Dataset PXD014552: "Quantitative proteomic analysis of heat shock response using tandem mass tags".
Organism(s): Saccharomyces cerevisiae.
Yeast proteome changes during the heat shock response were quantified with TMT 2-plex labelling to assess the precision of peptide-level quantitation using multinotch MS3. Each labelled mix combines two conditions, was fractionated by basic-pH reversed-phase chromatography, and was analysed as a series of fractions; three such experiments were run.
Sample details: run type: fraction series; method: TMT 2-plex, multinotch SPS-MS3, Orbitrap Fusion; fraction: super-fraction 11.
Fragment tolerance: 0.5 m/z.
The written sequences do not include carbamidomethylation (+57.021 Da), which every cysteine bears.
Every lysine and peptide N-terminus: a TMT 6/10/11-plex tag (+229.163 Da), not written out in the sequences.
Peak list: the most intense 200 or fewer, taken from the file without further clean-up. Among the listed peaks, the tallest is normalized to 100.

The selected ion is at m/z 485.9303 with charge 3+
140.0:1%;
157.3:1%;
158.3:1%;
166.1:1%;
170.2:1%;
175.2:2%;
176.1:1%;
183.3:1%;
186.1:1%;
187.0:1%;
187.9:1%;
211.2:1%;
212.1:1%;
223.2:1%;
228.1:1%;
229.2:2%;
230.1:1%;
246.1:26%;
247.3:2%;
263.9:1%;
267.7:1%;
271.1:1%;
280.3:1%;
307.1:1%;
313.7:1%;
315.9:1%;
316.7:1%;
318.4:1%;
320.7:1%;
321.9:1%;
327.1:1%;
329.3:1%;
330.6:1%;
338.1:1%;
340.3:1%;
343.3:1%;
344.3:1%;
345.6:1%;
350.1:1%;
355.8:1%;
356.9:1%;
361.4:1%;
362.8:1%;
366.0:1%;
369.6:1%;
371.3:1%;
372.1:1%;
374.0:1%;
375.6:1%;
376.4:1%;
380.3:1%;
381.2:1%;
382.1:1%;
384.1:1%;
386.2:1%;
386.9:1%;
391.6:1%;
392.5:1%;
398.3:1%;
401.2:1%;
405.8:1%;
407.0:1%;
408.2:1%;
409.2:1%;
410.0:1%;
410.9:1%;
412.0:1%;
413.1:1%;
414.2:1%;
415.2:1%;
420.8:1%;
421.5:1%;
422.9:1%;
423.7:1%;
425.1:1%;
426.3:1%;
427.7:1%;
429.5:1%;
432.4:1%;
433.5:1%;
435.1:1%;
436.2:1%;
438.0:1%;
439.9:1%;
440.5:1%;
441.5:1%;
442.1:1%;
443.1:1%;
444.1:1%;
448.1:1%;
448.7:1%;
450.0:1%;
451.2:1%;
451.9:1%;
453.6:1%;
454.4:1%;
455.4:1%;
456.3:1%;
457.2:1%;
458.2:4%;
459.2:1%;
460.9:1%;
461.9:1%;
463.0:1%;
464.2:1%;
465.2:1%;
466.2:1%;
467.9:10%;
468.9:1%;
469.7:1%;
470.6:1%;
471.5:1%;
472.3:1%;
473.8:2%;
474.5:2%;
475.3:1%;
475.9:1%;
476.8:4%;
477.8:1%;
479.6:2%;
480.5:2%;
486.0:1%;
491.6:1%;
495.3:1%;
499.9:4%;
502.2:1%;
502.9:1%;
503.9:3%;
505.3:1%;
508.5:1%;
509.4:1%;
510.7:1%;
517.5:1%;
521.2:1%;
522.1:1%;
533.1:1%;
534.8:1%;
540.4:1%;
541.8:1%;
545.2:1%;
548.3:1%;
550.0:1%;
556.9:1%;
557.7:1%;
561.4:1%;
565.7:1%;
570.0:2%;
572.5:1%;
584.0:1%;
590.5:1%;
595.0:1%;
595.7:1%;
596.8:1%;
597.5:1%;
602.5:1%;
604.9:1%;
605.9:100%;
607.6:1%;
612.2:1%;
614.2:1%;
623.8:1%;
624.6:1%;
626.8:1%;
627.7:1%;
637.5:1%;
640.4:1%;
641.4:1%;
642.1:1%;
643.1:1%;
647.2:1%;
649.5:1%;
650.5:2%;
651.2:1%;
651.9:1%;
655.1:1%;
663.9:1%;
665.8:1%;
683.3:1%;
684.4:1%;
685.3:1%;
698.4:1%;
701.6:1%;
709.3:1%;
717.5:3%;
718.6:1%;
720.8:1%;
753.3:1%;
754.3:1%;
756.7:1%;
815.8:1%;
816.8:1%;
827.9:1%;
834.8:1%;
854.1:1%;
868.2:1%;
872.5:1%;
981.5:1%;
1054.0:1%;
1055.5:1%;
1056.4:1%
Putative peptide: none found
Precursor neutral mass: 1454.769 Da